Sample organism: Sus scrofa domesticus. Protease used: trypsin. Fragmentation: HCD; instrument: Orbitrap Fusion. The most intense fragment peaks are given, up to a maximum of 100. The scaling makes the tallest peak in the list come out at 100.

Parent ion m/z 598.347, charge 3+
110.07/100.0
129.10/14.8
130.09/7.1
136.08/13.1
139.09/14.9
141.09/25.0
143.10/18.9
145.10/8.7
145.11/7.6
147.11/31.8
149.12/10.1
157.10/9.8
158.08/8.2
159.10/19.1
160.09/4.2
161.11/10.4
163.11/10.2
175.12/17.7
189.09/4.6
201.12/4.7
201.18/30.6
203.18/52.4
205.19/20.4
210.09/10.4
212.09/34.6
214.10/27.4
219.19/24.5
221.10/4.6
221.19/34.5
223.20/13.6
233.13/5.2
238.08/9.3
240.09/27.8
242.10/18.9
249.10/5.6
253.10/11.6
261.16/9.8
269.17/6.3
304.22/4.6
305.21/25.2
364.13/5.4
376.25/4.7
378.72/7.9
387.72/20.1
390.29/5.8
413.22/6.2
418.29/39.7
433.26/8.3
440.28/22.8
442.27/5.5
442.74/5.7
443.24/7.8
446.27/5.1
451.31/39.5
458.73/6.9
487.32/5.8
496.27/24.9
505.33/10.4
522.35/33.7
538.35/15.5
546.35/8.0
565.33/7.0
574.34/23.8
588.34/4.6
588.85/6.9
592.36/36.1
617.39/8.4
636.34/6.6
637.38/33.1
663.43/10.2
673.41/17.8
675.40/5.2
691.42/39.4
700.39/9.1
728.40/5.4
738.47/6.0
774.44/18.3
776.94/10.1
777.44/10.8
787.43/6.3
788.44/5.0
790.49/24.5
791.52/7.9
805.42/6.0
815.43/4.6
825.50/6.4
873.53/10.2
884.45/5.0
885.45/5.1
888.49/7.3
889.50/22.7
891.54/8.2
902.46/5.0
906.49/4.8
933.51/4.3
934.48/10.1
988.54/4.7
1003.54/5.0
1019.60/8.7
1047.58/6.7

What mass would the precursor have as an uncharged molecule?
Neutral mass = 3 × (m/z − 1.00728) = 1792.019 Da.

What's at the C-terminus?
Lysine [K].

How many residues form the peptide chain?
The peptide is 11 residues long.

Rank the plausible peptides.
1. [+304.2054]-LSSVVTQHDAK[+304.2054], 99%

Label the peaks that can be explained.
110.07: imm H, 378.72: y4-H2O++, 387.72: y4++, 418.29: b1, 442.74: y5-H2O++, 443.24: y5-NH3++, 451.31: y1, 487.32: b2-H2O, 505.33: b2, 522.35: y2, 574.34: b3-H2O, 592.36: b3, 636.34: b9++, 637.38: y3, 663.43: a4, 673.41: b4-H2O, 691.42: b4, 774.44: y4, 790.49: b5, 873.53: b6-H2O, 891.54: b6, 1003.54: y6, 1019.60: b7

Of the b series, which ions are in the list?
b1, b2, b3, b4, b5, b6, b7 and b9.

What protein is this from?
Tyrosine--tRNA ligase (FNDC5, A0A8D0W7B9), residues 219 to 229 (shared; other genes: 3).

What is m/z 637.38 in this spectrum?
At m/z 637.38 the ion is y3, which denotes the last 3 residues (DAK), charge 1+.

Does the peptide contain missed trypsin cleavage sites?
No missed cleavages.